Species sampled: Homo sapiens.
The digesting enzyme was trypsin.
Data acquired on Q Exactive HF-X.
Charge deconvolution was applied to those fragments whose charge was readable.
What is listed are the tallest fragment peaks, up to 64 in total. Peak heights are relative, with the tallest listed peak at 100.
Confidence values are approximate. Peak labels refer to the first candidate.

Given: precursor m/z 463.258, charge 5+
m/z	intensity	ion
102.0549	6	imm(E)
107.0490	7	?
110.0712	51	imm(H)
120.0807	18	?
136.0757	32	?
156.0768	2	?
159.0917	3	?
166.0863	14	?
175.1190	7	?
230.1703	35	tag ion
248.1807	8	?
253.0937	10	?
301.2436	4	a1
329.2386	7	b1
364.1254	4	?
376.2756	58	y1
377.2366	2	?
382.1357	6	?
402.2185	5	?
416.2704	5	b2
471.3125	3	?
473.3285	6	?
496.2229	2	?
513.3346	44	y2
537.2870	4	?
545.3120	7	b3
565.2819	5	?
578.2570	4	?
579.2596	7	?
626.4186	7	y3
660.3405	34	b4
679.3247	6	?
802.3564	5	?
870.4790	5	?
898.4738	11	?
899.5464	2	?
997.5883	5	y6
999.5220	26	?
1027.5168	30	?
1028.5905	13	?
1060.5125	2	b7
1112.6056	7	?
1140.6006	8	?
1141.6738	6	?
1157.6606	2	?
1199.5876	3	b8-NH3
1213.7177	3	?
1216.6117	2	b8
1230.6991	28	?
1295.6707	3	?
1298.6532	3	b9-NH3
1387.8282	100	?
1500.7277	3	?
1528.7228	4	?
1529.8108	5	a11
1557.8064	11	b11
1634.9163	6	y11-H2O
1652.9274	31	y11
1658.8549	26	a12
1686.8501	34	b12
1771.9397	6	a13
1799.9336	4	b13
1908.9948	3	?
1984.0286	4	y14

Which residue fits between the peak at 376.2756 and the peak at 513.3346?
The gap is 137.0590, which matches histidine (H), residue mass 137.0589.

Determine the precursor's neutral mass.
The m/z less the proton mass (1.00728), all multiplied by 5, is 2311.254 Da.

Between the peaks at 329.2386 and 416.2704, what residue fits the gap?
The observed gap, 87.0318, agrees with the residue mass of serine (S), 87.0320.

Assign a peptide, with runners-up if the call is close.
[+229.1629]-VSEDERDRVLEELHK[+229.1629] 0.99

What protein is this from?
Isoform 6 of Tropomyosin alpha-1 chain (TPM1, P09493-6), residues 52 to 66.

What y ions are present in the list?
y1, y2, y3, y6, y11 and y14.

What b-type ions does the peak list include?
b1, b2, b3, b4, b7, b8, b11, b12 and b13.